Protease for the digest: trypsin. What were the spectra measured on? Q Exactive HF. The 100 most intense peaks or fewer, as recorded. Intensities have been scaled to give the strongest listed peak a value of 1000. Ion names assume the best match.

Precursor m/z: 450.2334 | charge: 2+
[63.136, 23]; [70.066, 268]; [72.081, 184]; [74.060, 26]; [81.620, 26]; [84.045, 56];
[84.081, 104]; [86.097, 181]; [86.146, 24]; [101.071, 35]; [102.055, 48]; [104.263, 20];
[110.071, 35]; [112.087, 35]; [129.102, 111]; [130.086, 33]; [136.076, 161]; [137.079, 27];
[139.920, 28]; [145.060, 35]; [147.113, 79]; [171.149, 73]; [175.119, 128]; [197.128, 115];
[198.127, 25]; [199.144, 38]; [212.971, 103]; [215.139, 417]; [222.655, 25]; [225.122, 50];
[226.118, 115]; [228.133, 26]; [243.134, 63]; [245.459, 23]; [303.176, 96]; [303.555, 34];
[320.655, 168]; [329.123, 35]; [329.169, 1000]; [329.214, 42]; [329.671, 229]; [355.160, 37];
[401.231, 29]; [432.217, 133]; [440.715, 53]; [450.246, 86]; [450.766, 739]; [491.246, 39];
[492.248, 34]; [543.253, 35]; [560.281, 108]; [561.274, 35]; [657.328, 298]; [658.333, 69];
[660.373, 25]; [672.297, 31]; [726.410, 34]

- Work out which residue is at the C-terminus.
  The residue is arginine (R).

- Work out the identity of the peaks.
  - 329.169: y5++
- 215.139: a2
- 657.328: y5
- 70.066: P immonium
- 329.671: y5++ isotope
- 86.097: L/I immonium
- 320.655: y5-NH3++
- 432.217: y3
- 175.119: y1
- 226.118: int PQ
- 560.281: y4
- 303.176: y2
- 658.333: y5 isotope
- 243.134: b2
- 84.045: E-H2O immonium
- 225.122: b2-H2O
- 102.055: a1
- 355.160: int PQE
- 112.087: R-NH3 immonium
- 543.253: y4-NH3
- 101.071: Q immonium

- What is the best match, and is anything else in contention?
  ELPQEQR
Confidence: high

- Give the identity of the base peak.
  It is y5++ at m/z 329.169: the last 5 residues (PQEQR), charge 2+.

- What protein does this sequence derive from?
  Protein phosphatase 6 regulatory subunit 1 (PPP6R1, G3N214), residues 519 to 525; it is shared, with other genes numbering 1.